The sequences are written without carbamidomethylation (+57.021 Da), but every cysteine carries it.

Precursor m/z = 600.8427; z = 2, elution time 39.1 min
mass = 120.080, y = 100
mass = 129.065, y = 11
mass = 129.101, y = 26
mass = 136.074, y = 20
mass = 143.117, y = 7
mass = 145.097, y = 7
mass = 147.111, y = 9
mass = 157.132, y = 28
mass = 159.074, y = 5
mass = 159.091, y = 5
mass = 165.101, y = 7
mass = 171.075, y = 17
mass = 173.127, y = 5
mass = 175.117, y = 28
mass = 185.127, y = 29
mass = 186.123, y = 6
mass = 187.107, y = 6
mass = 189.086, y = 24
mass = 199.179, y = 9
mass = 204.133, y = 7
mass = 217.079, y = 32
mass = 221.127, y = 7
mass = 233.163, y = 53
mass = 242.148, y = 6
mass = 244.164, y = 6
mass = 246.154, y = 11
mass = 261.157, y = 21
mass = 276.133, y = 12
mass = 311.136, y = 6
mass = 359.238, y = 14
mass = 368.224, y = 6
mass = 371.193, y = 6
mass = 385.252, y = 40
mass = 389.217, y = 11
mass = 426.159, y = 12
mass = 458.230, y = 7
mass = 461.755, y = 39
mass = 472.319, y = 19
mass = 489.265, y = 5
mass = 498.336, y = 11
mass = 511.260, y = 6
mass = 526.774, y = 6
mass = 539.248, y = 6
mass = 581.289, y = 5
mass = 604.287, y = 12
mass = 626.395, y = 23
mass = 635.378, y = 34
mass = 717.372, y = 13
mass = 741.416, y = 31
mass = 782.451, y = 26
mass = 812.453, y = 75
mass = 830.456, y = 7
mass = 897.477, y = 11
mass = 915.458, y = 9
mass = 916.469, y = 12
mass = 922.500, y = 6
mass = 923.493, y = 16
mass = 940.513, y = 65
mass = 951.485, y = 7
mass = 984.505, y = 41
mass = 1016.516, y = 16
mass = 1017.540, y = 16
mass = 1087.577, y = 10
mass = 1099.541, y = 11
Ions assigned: 175.117: y1 | 385.252: y3 | 498.336: y4 | 626.395: y5 | 741.416: y6 | 812.453: y7 | 940.513: y8 | 1087.577: y9 | 261.157: b2 | 389.217: b3 | 368.224: y3-17 | 922.500: y8-18 | 923.493: y8-17 | 461.755: y8-18^2 | 233.163: a2 | 242.148: QL internal | 276.133: FQ internal | 120.080: F immonium
Peptide: LFQADQLPLR - very high, 99%
Mods: none; Calculated mass: 1199.6663 Da; Error: +3.8 ppm; Matched intensity: 48%; Backbone bonds with an ion: 8 of 9; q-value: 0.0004; Observed mass: 1199.671 Da; Residues the ladder does not order: P8-L9

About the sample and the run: Peptides were generated by digestion with trypsin. Recorded with HCD fragmentation (instrument: Orbitrap Exploris 480).